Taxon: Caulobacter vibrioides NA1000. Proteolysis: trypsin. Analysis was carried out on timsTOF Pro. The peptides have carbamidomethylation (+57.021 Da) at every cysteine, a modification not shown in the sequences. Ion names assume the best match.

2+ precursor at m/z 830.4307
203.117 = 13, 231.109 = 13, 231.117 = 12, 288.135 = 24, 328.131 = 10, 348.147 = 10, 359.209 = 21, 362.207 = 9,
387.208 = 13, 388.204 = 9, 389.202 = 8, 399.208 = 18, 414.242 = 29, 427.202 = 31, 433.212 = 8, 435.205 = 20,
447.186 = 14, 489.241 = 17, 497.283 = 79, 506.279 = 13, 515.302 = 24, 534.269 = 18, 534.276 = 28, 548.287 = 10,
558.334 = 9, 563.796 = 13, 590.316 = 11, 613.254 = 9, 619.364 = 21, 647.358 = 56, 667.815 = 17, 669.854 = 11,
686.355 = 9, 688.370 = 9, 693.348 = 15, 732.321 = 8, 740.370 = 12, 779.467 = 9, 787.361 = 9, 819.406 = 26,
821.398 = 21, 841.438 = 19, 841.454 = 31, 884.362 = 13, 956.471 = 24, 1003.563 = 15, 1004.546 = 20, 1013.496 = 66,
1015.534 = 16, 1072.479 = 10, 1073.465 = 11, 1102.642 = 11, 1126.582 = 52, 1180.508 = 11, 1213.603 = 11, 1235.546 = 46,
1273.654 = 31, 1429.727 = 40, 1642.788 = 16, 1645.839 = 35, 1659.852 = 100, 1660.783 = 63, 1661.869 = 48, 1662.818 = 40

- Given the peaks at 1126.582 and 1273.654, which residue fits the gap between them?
  For a gap of 147.072, the match is phenylalanine (F), with residue mass 147.068.

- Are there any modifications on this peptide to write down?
  Nope.

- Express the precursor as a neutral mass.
  (m/z − 1.00728) × 2 = 1658.847 Da.

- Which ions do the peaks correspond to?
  {"b2": 231.117, "b3": 288.135, "a4": 359.209, "b4": 387.208, "y4": 414.242, "internal MGVF": 435.205, "y5-H2O": 497.283, "a5": 506.279, "y5": 515.302, "b5": 534.276, "y11++": 563.796, "a6": 619.364, "b6": 647.358, "b8": 819.406, "y8": 841.454, "y9": 956.471, "y10": 1013.496, "y11": 1126.582, "y12": 1273.654, "y14": 1429.727, "prec": 1659.852}

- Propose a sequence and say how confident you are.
  VMGVFIGDPQTTPAAR
Est. probability: 99%

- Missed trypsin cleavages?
  Zero.

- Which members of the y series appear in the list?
  y4, y5, y8, y9, y10, y11, y12 and y14.